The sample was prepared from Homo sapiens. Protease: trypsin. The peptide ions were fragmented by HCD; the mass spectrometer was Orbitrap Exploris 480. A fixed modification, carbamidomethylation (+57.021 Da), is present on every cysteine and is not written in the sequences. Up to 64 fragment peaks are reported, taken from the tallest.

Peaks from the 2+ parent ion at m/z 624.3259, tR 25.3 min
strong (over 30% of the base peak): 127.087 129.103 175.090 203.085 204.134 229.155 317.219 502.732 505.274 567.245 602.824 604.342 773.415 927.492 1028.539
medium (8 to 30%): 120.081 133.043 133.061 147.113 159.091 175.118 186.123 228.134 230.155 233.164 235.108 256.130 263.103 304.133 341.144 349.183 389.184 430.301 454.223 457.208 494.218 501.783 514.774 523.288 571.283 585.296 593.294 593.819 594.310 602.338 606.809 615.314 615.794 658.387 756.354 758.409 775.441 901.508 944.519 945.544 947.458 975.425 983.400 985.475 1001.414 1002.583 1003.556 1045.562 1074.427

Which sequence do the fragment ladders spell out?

Neutral precursor mass: 1246.637 Da, from m/z 624.3259 at charge 2+.

y ions, from the C-terminus, starting at water plus a proton (19.018):
y1 147.113: +128.095 = K
y2 204.134: +57.021 = G
y3 317.219: +113.085 = L/I
y4 430.301: +113.082 = L/I
y6 658.387: +228.086 = possibly M + P, or N + N
y7 773.415: +115.028 = D
y8 944.519: +171.104 = K(+43.01)
y9 1045.562: +101.043 = T
The whole peptide (MH+) lies 202.08 above the last y ion, matching possibly A + M, or T + T

The b series is read from the N-terminus and starts from a proton (1.007):
b2 203.085: +202.078 = possibly A + M, or D + S, or T + T
b3 304.133: +101.048 = T

What the steps support is [202.078 Da]TK(carb)D[228.086 Da]LLGK; they leave the rest open. Any L could be I.

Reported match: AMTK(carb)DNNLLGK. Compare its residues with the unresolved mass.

AM weighs 202.078, for the gap of 202.078.
NN weighs 228.086, for the gap of 228.086.
Its calculated mass is 1246.634 Da, and the precursor gives 1246.637.

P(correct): 90%
Peaks accounted for:
* 147.113 = y1
* 204.134 = y2
* 317.219 = y3
* 430.301 = y4
* 658.387 = y6
* 773.415 = y7
* 944.519 = y8
* 1045.562 = y9
* 523.288 = y9++
* 203.085 = b2
* 304.133 = b3
* 129.103 = y1-H2O
* 186.123 = y2-H2O
* 927.492 = y8-NH3
* 1028.539 = y9-NH3
* 514.774 = y9-NH3++
* 457.208 = b8-H2O++
* 175.090 = a2
* 615.314 = precursor-H2O++